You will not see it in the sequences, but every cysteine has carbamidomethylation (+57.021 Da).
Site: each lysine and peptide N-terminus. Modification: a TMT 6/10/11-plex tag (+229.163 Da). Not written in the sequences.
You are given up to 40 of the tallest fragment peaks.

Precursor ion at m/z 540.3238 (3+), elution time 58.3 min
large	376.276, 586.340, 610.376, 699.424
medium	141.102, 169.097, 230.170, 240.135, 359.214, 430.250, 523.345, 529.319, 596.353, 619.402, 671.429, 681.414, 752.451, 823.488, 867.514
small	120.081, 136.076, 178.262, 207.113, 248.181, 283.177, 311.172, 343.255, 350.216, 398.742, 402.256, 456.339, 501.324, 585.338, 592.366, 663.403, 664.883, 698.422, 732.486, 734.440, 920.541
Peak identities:
120.081 → immonium F
141.102 → int(PA-CO)
169.097 → int(PA)
230.170 → intact tag
240.135 → int(PAA)
311.172 → int(PAAA)
359.214 → b_1
376.276 → y_1
402.256 → a_2
430.250 → b_2
501.324 → a_3
523.345 → y_2
529.319 → b_3
586.340 → b_4
592.366 → y_3-H2O
610.376 → y_3
663.403 → y_4-H2O
671.429 → a_5
681.414 → y_4
699.424 → b_5
734.440 → y_5-H2O
752.451 → y_5
823.488 → y_6
867.514 → b_7
920.541 → y_7
Rank 1: EAVGIPAAASFK (confidence 99%)
PTMs: only the fixed ones
Calculated mass: 1617.9496 Da
Intensity explained: 90%
Protein: Bifunctional purine biosynthesis protein ATIC (Atic, G3I1V4)
Protein positions: 255-266
Observed mass: 1617.950 Da

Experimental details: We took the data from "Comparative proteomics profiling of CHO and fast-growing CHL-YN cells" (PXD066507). Material from Cricetulus griseus was analysed. Peptides were produced with trypsin as the protease. Spectra were acquired by HCD fragmentation; the instrument was Orbitrap Fusion Lumos.